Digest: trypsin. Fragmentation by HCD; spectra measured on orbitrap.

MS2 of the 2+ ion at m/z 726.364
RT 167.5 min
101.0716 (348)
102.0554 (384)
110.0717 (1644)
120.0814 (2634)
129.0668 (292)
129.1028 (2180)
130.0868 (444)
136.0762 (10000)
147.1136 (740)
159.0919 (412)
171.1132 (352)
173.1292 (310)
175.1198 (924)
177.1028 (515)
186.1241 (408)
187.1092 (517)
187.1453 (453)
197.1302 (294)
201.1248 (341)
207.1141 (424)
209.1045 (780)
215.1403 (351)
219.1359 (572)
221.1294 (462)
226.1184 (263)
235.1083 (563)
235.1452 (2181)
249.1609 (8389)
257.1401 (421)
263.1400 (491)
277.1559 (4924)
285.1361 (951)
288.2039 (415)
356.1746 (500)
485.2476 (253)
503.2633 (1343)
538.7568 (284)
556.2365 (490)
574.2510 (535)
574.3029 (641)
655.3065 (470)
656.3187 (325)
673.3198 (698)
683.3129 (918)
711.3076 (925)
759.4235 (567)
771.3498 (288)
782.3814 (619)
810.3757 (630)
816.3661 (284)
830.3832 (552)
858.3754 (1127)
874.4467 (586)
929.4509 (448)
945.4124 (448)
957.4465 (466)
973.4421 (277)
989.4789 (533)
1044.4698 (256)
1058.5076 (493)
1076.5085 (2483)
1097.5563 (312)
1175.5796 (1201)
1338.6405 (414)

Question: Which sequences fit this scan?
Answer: IYVSDDGKAHFSI 0.99

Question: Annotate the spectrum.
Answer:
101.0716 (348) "n/a"
102.0554 (384) "n/a"
110.0717 (1644) "H immonium"
120.0814 (2634) "F immonium"
129.0668 (292) "n/a"
129.1028 (2180) "n/a"
130.0868 (444) "n/a"
136.0762 (10000) "Y immonium"
147.1136 (740) "n/a"
159.0919 (412) "n/a"
171.1132 (352) "n/a"
173.1292 (310) "n/a"
175.1198 (924) "n/a"
177.1028 (515) "n/a"
186.1241 (408) "internal-GK"
187.1092 (517) "internal-VS"
187.1453 (453) "n/a"
197.1302 (294) "n/a"
201.1248 (341) "y2-H2O+"
207.1141 (424) "internal-FS-CO"
209.1045 (780) "internal-AH"
215.1403 (351) "n/a"
219.1359 (572) "y2+"
221.1294 (462) "n/a"
226.1184 (263) "n/a"
235.1083 (563) "internal-FS"
235.1452 (2181) "internal-YV-CO"
249.1609 (8389) "a2+"
257.1401 (421) "internal-HF-CO"
263.1400 (491) "internal-YV"
277.1559 (4924) "b2+"
285.1361 (951) "internal-HF"
288.2039 (415) "n/a"
356.1746 (500) "internal-AHF"
485.2476 (253) "n/a"
503.2633 (1343) "y4+"
538.7568 (284) "y10++"
556.2365 (490) "n/a"
574.2510 (535) "n/a"
574.3029 (641) "y5+"
655.3065 (470) "n/a"
656.3187 (325) "n/a"
673.3198 (698) "n/a"
683.3129 (918) "n/a"
711.3076 (925) "n/a"
759.4235 (567) "y7+"
771.3498 (288) "n/a"
782.3814 (619) "n/a"
810.3757 (630) "n/a"
816.3661 (284) "n/a"
830.3832 (552) "n/a"
858.3754 (1127) "n/a"
874.4467 (586) "y8+"
929.4509 (448) "n/a"
945.4124 (448) "n/a"
957.4465 (466) "n/a"
973.4421 (277) "n/a"
989.4789 (533) "y9+"
1044.4698 (256) "n/a"
1058.5076 (493) "y10-H2O+"
1076.5085 (2483) "y10+"
1097.5563 (312) "n/a"
1175.5796 (1201) "y11+"
1338.6405 (414) "y12+"

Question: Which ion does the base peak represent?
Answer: m/z 136.0762 is assigned as Y immonium, that is, the immonium ion of tyrosine.

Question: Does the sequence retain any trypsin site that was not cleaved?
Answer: 1, after K8.

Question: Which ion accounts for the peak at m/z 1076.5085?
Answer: m/z 1076.5085 corresponds to y10+, i.e. the last 10 residues (SDDGKAHFSI), charge 1+.